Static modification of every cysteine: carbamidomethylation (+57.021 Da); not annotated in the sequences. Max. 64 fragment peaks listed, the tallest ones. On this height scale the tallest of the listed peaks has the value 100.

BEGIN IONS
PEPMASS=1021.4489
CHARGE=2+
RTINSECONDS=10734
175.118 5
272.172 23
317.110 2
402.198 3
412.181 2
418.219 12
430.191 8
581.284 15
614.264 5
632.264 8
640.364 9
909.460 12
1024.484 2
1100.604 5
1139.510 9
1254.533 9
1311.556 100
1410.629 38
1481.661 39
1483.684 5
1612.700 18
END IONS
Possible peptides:
#1 DGGSLMAVGDDDQSIYGWR, probability 0.80
#2 GGDSLMAVGDDDQSIYGWR, probability 0.10
Fragment ions for the leading candidate:
* 175.118 = y1
* 317.110 = b4
* 402.198 = a5
* 412.181 = b5-18
* 418.219 = y3
* 430.191 = b5
* 581.284 = y4
* 614.264 = b7-18
* 632.264 = b7
* 909.460 = y7
* 1024.484 = y8
* 1139.510 = y9
* 1254.533 = y10
* 1311.556 = y11
* 1410.629 = y12
* 1481.661 = y13
* 1612.700 = y14

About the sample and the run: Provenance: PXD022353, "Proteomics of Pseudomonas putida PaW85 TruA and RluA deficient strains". The sample was obtained from Pseudomonas putida KT2440. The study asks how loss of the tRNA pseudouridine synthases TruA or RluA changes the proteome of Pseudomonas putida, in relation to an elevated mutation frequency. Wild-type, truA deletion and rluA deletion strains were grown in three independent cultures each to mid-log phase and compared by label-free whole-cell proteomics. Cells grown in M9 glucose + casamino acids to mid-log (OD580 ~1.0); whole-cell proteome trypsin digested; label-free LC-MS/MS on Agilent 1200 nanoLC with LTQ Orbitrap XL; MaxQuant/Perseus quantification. The protease here was trypsin. The peptides were measured on LTQ Orbitrap XL.